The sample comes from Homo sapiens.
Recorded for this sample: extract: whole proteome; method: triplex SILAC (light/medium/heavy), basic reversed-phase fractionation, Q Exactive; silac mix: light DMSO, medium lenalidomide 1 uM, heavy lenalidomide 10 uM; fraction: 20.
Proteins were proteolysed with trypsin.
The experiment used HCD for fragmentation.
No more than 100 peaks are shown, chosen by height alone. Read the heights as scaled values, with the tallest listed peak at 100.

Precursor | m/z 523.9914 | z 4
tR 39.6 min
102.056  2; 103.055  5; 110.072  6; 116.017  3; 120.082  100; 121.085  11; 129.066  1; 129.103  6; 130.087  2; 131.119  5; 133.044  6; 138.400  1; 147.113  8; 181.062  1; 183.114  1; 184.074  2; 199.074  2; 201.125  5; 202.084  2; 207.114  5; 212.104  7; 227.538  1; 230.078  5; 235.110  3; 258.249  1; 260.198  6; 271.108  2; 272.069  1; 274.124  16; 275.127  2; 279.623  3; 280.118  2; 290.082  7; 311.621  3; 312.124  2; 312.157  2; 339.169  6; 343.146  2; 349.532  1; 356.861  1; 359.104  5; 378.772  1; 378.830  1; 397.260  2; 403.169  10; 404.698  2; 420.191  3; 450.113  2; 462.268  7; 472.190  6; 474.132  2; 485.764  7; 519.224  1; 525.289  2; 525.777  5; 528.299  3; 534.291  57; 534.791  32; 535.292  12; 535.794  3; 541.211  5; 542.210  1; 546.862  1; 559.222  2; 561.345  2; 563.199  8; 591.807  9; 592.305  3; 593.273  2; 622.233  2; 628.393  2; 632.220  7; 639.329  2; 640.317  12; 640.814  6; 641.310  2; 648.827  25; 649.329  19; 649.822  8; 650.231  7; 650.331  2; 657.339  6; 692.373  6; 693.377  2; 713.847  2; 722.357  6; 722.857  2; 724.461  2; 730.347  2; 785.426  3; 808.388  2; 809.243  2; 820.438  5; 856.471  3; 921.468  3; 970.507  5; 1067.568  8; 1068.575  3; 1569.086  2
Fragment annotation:
mz,ion
147.113,y1
260.198,y2
397.260,y3
528.299,y4
657.339,y5
785.426,y6
856.471,y7
970.507,y8
485.764,y8²⁺
1067.568,y9
534.291,y9²⁺
591.807,y10²⁺
648.827,y11²⁺
722.357,y12²⁺
274.124,b2
403.169,b3
563.199,b4
650.231,b5
129.103,y1-H2O
130.087,y1-NH3
639.329,y5-H2O
640.317,y5-NH3
525.777,y9-NH3²⁺
713.847,y12-NH3²⁺
632.220,b5-H2O
622.233,a5
202.084,internal-ND-CO
207.114,internal-SF-CO
212.104,internal-PN
230.078,internal-ND
235.110,internal-SF
272.069,internal-C(+57.02)E-H2O
290.082,internal-C(+57.02)E
450.113,internal-C(+57.02)EC(+57.02)
102.056,imm E
110.072,imm H
120.082,imm F
133.044,imm C(cam)
121.085,imm F iso1
275.127,b2 iso1
534.791,y9²⁺ iso1
535.292,y9²⁺ iso2
535.794,y9²⁺ iso3
592.305,y10²⁺ iso1
649.329,y11²⁺ iso1
722.857,y12²⁺ iso1
1068.575,y9 iso1
Matches:
  LC(+57.02)EC(+57.02)SFNDPNAKEMHLK (confidence 0.99)
Molecular formula: C87H137N25O29S3
Precursor mass error: +9.0 ppm
Intensity explained: 76%
Bond coverage: 15 of 16
Protein: Zinc finger RNA-binding protein (ZFR, Q96KR1)
Position in protein: 586-602
Residues the ladder does not order: L1-C2